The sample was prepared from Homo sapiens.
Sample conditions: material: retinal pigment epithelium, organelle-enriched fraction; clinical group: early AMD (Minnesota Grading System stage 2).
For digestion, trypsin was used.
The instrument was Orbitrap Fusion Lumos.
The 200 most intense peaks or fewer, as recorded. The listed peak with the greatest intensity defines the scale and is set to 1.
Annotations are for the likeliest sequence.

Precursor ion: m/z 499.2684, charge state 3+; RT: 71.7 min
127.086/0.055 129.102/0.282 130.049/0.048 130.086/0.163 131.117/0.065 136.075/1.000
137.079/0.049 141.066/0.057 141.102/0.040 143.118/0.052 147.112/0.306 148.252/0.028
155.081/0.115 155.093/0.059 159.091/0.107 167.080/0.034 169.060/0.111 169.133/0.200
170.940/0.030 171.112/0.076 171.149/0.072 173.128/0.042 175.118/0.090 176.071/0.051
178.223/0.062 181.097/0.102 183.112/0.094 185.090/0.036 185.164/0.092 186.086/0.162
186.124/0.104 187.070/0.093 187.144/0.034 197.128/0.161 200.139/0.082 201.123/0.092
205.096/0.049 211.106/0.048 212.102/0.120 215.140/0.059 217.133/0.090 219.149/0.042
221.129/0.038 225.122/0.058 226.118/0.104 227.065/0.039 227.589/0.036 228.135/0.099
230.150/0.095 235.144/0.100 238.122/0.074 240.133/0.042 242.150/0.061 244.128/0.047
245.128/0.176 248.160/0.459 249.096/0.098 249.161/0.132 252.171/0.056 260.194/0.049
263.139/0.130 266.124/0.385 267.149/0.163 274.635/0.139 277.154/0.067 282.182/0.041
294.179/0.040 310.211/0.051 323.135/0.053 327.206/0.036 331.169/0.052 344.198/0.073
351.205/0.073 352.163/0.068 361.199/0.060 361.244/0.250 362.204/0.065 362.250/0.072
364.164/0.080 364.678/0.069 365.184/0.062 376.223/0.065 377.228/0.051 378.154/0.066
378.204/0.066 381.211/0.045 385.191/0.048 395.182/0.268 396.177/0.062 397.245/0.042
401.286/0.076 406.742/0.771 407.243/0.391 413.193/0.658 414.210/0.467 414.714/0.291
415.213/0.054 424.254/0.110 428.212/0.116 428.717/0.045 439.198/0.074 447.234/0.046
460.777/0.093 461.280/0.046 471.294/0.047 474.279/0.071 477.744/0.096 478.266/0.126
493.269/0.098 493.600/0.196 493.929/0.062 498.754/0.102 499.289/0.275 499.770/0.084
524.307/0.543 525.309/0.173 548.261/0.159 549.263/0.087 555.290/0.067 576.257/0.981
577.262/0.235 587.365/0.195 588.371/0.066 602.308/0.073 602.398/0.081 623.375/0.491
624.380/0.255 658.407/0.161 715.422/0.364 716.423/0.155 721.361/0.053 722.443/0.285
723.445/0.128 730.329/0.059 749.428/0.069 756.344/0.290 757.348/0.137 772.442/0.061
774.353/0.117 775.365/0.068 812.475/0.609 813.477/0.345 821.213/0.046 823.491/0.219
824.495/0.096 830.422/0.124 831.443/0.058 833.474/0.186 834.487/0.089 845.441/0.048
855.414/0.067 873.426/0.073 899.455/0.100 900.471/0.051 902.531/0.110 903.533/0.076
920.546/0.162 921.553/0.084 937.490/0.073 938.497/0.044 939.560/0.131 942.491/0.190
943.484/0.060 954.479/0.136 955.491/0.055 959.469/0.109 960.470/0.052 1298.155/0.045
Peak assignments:
- 136.075: immonium Y
- 576.257: b4
- 413.193: b3
- 524.307: y4
- 623.375: y5
- 248.160: y2
- 266.124: b2
- 147.112: y1
- 756.344: b6-H2O
- 722.443: y6
- 129.102: y1-H2O
- 395.182: b3-H2O
- 624.380: y5 13C
- 361.244: y3
- 577.262: b4 13C
- 823.491: y7
- 525.309: y4 13C
- 130.086: y1-NH3
- 920.546: y8
- 197.128: int(LT-H2O)
- 548.261: a4
- 757.348: b6-H2O 13C
- 954.479: b8-H2O
- 249.161: int(YL-CO)
- 263.139: int(VY)
- 723.445: y6 13C
- 774.353: b6
- 428.212: b7-H2O++
- 902.531: y8-H2O
- 235.144: int(VY-CO)
- 249.096: b2-NH3
- 493.269: precursor-H2O+++
- 824.495: y7 13C
- 477.744: b8-H2O++
- 230.150: y2-H2O
- 183.112: int(TV-H2O)
- 460.777: y8++
- 201.123: int(TV)
- 549.263: a4 13C
- 921.553: y8 13C
- 903.533: y8-H2O 13C
- 439.198: int(QFY)
- 873.426: b7
- 362.250: y3 13C
- 277.154: int(YL)
- 855.414: b7-H2O
- 378.204: int(YLT)
- 362.204: int(VVY)
- 376.223: int(VYL)
- 215.140: int(LT)
- 955.491: b8-H2O 13C
- 137.079: immonium Y 13C
- 461.280: y8++ 13C
- 428.717: b7-H2O++ 13C
- 173.128: int(TV-CO)
- 397.245: int(PTVV)
- 187.144: int(LT-CO)
Candidates:
1) HQFYPTVVYLTK [99%]
Modified residues: none | Chemical formula: C73H106N16O18 | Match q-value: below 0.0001 | Species: Homo sapiens | Measured neutral mass: 1494.783 Da | Residues the ladder does not order: H1-Q2